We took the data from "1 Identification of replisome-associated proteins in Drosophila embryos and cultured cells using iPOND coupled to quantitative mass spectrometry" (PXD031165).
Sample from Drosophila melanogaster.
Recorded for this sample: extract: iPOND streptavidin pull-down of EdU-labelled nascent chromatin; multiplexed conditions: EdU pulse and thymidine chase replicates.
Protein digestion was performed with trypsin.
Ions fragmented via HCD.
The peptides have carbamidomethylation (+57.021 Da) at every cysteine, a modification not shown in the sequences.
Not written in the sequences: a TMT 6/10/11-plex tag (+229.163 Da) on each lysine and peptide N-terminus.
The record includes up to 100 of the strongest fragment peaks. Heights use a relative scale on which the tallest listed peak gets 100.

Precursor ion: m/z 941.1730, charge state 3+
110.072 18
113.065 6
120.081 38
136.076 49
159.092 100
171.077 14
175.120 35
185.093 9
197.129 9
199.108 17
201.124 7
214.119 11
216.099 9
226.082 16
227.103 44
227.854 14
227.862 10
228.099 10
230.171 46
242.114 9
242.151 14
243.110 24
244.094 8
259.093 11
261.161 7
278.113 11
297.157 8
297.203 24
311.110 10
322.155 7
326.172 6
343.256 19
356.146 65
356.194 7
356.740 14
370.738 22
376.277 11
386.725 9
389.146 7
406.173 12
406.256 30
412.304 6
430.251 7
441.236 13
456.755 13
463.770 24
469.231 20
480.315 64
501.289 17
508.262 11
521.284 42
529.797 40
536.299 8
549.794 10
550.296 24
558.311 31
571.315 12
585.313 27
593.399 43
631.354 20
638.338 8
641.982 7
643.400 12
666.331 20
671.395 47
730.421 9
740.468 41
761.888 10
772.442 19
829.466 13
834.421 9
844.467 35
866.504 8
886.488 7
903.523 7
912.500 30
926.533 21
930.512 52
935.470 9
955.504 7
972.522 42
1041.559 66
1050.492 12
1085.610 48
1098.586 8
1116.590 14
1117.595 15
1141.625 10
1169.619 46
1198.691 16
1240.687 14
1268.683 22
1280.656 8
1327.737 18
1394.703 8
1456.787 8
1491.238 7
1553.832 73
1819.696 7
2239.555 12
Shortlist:
* LHLFADDQVPEEILQNVTNQIR (very high, 99%)
Calculated monoisotopic mass: 2820.4973 Da | Error: -0.0 ppm | Matched intensity: 58% | Bond coverage: 18 of 21 | Protein's organism: Drosophila melanogaster | Residues whose order the peaks leave open: T18-I21
Fragment assignments:
ion	m/z
y1	175.120
y5	631.354
y6	730.421
y7	844.467
y8	972.522
y9	1085.610
y10	1198.691
y11	1327.737
y12	1456.787
y13	1553.832
b1	343.256
b2	480.315
b3	593.399
b3^2+	297.203
b4	740.468
b4^2+	370.738
b5^2+	406.256
b6	926.533
b6^2+	463.770
b7	1041.559
b7^2+	521.284
b8	1169.619
b8^2+	585.313
b9	1268.683
y8-17	955.504
a8	1141.625
a9	1240.687
internal-VP	197.129
internal-PE-28	199.108
internal-VT	201.124
internal-NV	214.119
internal-TN	216.099
internal-PE	227.103
internal-LQ	242.151
internal-QN	243.110
internal-DQ	244.094
internal-EE	259.093
internal-LF	261.161
internal-VPE	326.172
internal-PEE	356.146
internal-LQN	356.194
internal-PEEI	469.231
H immonium	110.072
F immonium	120.081
whole tag	230.171